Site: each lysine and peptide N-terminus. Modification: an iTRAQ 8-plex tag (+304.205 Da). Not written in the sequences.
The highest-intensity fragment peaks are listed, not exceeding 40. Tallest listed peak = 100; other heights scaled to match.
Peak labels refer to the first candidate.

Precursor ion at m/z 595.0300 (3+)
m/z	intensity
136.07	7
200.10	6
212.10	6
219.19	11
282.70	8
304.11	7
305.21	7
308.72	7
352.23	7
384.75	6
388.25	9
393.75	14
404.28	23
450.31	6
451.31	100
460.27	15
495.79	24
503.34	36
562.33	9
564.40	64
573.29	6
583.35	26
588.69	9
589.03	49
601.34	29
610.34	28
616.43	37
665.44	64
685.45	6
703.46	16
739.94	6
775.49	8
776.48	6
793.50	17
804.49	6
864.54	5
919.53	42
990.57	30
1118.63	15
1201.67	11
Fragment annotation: 451.31 -> y1, 564.40 -> y2, 282.70 -> y2²⁺, 665.44 -> y3, 793.50 -> y4, 864.54 -> y5, 404.28 -> b1, 503.34 -> b2, 616.43 -> b3, 703.46 -> b4, 919.53 -> b6, 990.57 -> b7, 1118.63 -> b8, 775.49 -> y4-H2O, 776.48 -> y4-NH3, 388.25 -> y4-H2O²⁺, 685.45 -> b4-H2O, 1201.67 -> b9-H2O, 589.03 -> precursor-H2O³⁺, 200.10 -> int. AQ, 304.11 -> int. STD, 305.21 -> cleaved tag
Best hit: VVLSTDAQTLK
Estimated confidence: confident, 99%
Next best: n/a
Chemical formula: C65[13C]14H139N19[15N]2O24
Theoretical neutral mass: 1782.0712 Da
Taxon: Phaeodactylum tricornutum
Observed mass: 1782.068 Da

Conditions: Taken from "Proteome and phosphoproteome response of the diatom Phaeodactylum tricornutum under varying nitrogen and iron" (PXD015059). The specimen is from Phaeodactylum tricornutum. Sample conditions: material: cells. The digesting enzyme was trypsin. The experiment used LTQ Orbitrap Velos as its mass spectrometer.